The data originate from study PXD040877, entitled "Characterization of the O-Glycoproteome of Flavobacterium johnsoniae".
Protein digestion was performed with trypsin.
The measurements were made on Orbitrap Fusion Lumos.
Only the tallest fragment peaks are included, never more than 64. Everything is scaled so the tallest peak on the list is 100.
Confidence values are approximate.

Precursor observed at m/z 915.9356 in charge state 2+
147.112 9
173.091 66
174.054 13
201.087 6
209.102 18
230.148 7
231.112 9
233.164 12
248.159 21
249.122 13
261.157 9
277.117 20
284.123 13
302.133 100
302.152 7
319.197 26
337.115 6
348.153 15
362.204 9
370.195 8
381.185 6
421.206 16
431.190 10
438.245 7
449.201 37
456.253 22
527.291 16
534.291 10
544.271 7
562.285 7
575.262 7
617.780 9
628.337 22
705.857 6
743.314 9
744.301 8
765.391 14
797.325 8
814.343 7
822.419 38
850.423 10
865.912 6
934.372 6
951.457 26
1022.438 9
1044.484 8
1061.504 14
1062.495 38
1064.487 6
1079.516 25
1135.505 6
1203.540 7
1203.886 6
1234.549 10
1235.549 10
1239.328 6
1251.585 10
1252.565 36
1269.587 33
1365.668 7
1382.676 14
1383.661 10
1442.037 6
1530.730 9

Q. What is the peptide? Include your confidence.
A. TAEFLW[+3.9949]QEGHTAHATK
Match probability: 90%

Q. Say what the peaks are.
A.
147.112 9 y1
173.091 66 b2
174.054 13 n/a
201.087 6 AE internal
209.102 18 AH internal
230.148 7 y2-H2O
231.112 9 n/a
233.164 12 FL-CO internal
248.159 21 y2
249.122 13 EF-CO internal
261.157 9 FL internal
277.117 20 EF internal
284.123 13 b3-H2O
302.133 100 b3
302.152 7 n/a
319.197 26 y3
337.115 6 n/a
348.153 15 AEF internal
362.204 9 n/a
370.195 8 n/a
381.185 6 TAHA internal
421.206 16 a4
431.190 10 b4-H2O
438.245 7 y4-H2O
449.201 37 b4
456.253 22 y4
527.291 16 y5
534.291 10 a5
544.271 7 b5-H2O
562.285 7 b5
575.262 7 n/a
617.780 9 n/a
628.337 22 y6
705.857 6 n/a
743.314 9 n/a
744.301 8 n/a
765.391 14 y7
797.325 8 n/a
814.343 7 n/a
822.419 38 y8
850.423 10 n/a
865.912 6 n/a
934.372 6 n/a
951.457 26 y9
1022.438 9 n/a
1044.484 8 n/a
1061.504 14 y10-H2O
1062.495 38 y10-NH3
1064.487 6 n/a
1079.516 25 y10
1135.505 6 n/a
1203.540 7 b10
1203.886 6 n/a
1234.549 10 n/a
1235.549 10 n/a
1239.328 6 n/a
1251.585 10 y11-H2O
1252.565 36 y11-NH3
1269.587 33 y11
1365.668 7 n/a
1382.676 14 y12
1383.661 10 n/a
1442.037 6 n/a
1530.730 9 n/a

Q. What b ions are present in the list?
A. b2, b3, b4, b5 and b10.